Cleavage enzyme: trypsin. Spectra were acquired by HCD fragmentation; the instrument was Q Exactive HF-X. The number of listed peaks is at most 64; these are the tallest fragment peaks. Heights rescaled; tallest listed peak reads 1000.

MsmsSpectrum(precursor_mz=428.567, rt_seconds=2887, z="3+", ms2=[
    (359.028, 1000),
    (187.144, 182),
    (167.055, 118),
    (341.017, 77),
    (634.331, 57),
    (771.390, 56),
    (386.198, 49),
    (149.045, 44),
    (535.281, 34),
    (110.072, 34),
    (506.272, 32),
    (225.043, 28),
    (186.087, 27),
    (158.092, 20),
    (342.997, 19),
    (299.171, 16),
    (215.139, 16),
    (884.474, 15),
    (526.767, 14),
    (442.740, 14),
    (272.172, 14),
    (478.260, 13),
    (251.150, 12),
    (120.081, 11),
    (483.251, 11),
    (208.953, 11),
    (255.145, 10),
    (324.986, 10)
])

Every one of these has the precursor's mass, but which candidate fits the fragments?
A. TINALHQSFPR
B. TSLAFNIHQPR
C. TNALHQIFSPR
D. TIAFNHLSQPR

Result: A, TINALHQSFPR.

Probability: 0.99
Peak labels: 187.144 is a2 | 634.331 is y5 | 771.390 is y6 | 386.198 is y6 2+ | 535.281 is y9 2+ | 110.072 is imm(H) | 506.272 is y4 | 158.092 is y1-NH3 | 299.171 is int(INA) | 215.139 is b2 | 884.474 is y7 | 526.767 is y9-NH3 2+ | 442.740 is y7 2+ | 272.172 is y2 | 478.260 is y8 2+ | 120.081 is imm(F) | 255.145 is y2-NH3